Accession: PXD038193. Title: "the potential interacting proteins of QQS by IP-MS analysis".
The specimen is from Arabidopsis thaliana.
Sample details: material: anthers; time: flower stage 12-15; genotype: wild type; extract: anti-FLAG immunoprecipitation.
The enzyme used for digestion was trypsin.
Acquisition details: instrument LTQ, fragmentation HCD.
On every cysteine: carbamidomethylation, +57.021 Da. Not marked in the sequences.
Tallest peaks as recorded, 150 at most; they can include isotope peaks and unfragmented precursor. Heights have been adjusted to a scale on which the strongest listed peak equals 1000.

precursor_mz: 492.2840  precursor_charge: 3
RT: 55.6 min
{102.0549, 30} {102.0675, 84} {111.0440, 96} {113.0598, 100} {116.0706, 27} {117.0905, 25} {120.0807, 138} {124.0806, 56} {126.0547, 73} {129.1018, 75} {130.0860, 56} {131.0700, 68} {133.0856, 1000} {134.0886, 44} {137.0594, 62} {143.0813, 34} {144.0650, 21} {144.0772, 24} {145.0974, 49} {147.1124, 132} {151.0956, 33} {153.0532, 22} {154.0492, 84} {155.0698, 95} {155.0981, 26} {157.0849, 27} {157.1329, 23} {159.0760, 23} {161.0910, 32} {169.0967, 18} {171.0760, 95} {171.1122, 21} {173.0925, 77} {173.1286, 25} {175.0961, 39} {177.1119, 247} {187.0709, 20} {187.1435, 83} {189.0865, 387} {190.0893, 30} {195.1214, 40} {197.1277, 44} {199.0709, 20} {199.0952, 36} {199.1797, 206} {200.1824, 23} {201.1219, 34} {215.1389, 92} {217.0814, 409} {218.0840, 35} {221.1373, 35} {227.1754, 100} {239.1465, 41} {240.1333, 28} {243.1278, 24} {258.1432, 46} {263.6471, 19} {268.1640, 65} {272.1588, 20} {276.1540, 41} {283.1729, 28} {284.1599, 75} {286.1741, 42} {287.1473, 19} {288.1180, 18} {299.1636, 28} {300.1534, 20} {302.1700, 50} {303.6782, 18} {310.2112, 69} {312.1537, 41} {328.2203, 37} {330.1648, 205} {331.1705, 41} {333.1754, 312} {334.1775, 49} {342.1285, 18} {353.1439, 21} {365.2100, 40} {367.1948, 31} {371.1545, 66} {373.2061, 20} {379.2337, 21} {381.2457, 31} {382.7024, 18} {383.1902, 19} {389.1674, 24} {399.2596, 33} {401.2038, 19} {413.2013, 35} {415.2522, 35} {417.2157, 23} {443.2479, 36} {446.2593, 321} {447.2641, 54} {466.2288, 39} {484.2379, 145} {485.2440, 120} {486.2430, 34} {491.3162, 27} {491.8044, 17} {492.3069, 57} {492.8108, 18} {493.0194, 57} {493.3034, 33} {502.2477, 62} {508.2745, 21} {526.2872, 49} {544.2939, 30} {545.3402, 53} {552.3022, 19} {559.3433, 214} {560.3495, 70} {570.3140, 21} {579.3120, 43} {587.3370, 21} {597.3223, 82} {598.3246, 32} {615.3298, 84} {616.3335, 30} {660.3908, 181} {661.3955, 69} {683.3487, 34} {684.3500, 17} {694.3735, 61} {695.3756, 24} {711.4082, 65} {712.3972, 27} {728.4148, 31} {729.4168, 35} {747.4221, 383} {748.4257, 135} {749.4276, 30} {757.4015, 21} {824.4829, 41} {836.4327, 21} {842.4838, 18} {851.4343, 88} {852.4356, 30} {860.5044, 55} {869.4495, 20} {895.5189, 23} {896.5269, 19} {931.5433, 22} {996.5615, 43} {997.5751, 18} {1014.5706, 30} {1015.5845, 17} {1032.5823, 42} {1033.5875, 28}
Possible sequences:
1. SELITALSTLLGEK - 99%
Modifications: none | Molecular formula: C65H115N15O23 | Monoisotopic mass: 1473.8290 Da | Precursor mass error: +0.8 ppm | Explained intensity: 45% | Bond coverage: 12 of 13 | Residues whose order the peaks leave open: S1-E2
Fragment ions: 147.1124 is y1 | 276.1540 is y2 | 333.1754 is y3 | 446.2593 is y4 | 559.3433 is y5 | 660.3908 is y6 | 747.4221 is y7 | 860.5044 is y8 | 931.5433 is y9 | 1032.5823 is y10 | 217.0814 is b2 | 330.1648 is b3 | 443.2479 is b4 | 544.2939 is b5 | 615.3298 is b6 | 728.4148 is b7 | 129.1018 is y1-H2O | 130.0860 is y1-NH3 | 258.1432 is y2-H2O | 729.4168 is y7-H2O | 365.2100 is y7-H2O²⁺ | 1014.5706 is y10-H2O | 199.0709 is b2-H2O | 312.1537 is b3-H2O | 526.2872 is b5-H2O | 597.3223 is b6-H2O | 189.0865 is a2 | 302.1700 is a3 | 415.2522 is a4 | 587.3370 is a6 | 268.1640 is internal ITA-H2O | 272.1588 is internal ALS | 286.1741 is internal ITA | 300.1534 is internal LGE | 310.2112 is internal LIT-H2O | 328.2203 is internal LIT | 373.2061 is internal TALS | 399.2596 is internal LITA | 102.0549 is imm E | 190.0893 is a2 isotope | 218.0840 is b2 isotope | 331.1705 is b3 isotope | 334.1775 is y3 isotope | 447.2641 is y4 isotope | 560.3495 is y5 isotope | 598.3246 is b6-H2O isotope | 616.3335 is b6 isotope | 661.3955 is y6 isotope | 748.4257 is y7 isotope | 749.4276 is y7 2nd isotope | 1033.5875 is y10 isotope